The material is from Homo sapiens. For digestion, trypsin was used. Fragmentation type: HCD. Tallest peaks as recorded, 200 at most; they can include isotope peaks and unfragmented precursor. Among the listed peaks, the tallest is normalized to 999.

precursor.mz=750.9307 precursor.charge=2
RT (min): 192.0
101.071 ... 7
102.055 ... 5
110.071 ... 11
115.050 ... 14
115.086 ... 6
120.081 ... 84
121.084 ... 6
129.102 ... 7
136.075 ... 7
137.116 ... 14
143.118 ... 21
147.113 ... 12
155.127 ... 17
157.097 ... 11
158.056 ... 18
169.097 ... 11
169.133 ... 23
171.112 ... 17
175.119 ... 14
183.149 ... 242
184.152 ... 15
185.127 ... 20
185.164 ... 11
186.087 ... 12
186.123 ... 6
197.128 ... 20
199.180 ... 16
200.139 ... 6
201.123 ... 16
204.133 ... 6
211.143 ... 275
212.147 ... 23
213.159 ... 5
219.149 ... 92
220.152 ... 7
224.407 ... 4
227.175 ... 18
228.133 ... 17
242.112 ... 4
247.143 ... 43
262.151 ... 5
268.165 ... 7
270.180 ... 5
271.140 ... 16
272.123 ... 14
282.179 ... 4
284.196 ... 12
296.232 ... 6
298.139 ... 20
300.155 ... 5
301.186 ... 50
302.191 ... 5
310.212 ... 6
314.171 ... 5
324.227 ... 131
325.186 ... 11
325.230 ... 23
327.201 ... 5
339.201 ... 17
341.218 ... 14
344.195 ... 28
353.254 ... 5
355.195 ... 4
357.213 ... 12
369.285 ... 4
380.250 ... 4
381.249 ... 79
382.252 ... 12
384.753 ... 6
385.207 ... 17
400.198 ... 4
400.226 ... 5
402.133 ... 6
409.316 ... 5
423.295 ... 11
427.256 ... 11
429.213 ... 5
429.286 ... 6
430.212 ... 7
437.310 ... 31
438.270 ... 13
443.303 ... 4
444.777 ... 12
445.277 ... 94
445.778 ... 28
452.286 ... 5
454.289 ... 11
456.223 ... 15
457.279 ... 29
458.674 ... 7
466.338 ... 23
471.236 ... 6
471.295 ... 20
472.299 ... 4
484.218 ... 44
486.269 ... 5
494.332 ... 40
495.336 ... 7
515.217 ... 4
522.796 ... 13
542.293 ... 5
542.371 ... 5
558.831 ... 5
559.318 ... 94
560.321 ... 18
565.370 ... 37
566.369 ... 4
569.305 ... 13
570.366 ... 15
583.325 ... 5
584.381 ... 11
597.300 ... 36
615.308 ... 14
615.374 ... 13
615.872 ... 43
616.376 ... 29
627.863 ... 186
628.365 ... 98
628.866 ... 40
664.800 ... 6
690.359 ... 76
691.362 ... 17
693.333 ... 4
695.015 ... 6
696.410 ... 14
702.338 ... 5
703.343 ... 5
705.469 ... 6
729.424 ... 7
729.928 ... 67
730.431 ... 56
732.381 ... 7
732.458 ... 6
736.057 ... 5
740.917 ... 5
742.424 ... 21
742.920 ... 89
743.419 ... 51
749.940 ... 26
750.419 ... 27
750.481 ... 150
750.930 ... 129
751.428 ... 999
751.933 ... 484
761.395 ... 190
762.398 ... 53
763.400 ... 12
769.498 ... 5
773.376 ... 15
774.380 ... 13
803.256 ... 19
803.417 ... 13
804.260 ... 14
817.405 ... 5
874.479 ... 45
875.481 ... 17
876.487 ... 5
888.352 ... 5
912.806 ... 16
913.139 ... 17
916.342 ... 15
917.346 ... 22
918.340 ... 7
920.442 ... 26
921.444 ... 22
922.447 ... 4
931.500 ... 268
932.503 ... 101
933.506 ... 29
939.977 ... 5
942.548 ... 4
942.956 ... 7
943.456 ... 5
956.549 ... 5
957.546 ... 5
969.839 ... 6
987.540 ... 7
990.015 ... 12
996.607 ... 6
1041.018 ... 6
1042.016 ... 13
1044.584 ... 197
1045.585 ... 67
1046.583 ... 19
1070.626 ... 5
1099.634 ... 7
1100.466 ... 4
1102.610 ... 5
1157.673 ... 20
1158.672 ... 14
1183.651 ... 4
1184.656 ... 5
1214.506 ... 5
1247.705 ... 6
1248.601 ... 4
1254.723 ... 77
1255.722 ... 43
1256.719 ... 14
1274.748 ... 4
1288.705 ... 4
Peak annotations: 211.143: internal PI; 931.500: y9; 183.149: internal PI-CO; 1044.584: y10; 761.395: y7; 627.863: y12(2+); 324.227: internal PII; 750.930: p(2+); 932.503: y9 isotope; 628.365: y12(2+) isotope; 559.318: y5; 219.149: a2; 120.081: immonium F; 381.249: internal PIIG; 1254.723: y12; 690.359: y6; 1045.585: y10 isotope; 762.398: y7 isotope; 874.479: y8; 1255.722: y12 isotope; 247.143: b2; 494.332: internal PIIGI; 628.866: y12(2+) 2nd isotope; 565.370: internal PIIGIA; 933.506: y9 2nd isotope; 457.279: b4; 344.195: b3; 169.133: internal VP-CO; 212.147: internal PI isotope; 325.230: internal PII isotope; 143.118: internal IG-CO; 742.424: p-NH3(2+); 1157.673: y11; 185.127: internal IA; 197.128: internal VP; 1046.583: y10 2nd isotope; 560.321: y5 isotope; 227.175: internal II; 691.362: y6 isotope; 171.112: internal IG; 385.207: internal PLSS; 875.481: y8 isotope; 201.123: internal LS; 199.180: internal II-CO; 184.152: internal PI-CO isotope; 570.366: b5; 1158.672: y11 isotope; 175.119: y1; 1256.719: y12 2nd isotope; 522.796: y10(2+); 763.400: y7 2nd isotope; 382.252: internal PIIG isotope; 284.196: internal IIG; 423.295: internal VPII; 220.152: a2 isotope; 495.336: internal PIIGI isotope; 121.084: immonium F isotope; 429.286: a4; 310.212: internal VPI; 429.213: internal MPLS; 542.371: a5; 542.293: y5-NH3; 262.151: y2; 876.487: y8 2nd isotope; 566.369: internal PIIGIA isotope; 942.548: b9
ID: FVPIIGIAMPLSSR
Confidence in the match: near certain, 99%
PTMs: none
Elemental formula: C70H117N17O17S
Precursor mass error: -4.4 ppm
Backbone bonds with an ion: 10 of 13
From protein: Sacsin (SACS, Q9NZJ4)
Residues: 416-429
Taxon: Homo sapiens
Residues whose order the peaks leave open: F1-V2, P10-S12